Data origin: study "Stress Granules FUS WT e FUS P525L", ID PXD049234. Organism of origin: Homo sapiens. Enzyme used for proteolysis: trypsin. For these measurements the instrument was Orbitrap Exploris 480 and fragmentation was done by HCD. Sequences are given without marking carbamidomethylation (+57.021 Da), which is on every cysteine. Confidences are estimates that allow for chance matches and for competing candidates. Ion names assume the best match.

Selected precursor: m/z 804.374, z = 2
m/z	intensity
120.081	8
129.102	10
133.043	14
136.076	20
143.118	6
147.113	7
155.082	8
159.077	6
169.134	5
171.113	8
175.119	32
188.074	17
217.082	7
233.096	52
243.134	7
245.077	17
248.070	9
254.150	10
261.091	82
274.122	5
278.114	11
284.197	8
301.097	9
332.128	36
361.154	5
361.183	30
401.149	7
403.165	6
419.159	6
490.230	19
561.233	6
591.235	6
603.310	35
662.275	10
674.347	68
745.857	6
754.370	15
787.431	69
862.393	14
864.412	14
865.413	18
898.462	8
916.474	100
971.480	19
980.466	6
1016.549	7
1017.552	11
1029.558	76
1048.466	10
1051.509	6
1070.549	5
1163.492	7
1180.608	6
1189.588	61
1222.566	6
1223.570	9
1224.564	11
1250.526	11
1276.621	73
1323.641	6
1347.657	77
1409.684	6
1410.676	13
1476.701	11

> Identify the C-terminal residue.
Arginine (R)

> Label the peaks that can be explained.
133.04 is C(cam) immonium, 159.08 is internal AS, 175.12 is y1, 233.10 is a2, 243.13 is internal LE, 248.07 is internal SC, 261.09 is b2, 274.12 is internal CL, 332.13 is b3, 361.15 is internal SCL, 361.18 is y3, 401.15 is b4-H2O, 403.17 is internal CLE, 419.16 is b4, 490.23 is y4, 603.31 is y5, 674.35 is y6, 787.43 is y7, 898.46 is y8-H2O, 916.47 is y8, 1029.56 is y9, 1189.59 is y10, 1276.62 is y11, 1347.66 is y12, 1476.70 is y13

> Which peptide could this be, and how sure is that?
- MEASCLELALEGER: confident
Another precursor seems to contribute: DELSDWSLAGEDDR, charge 2, m/z 804.34; its peaks: 245.08 is b2, 591.24 is y5, 662.28 is y6, 862.39 is y8, 1048.47 is y9, 1163.49 is y10, 1250.53 is y11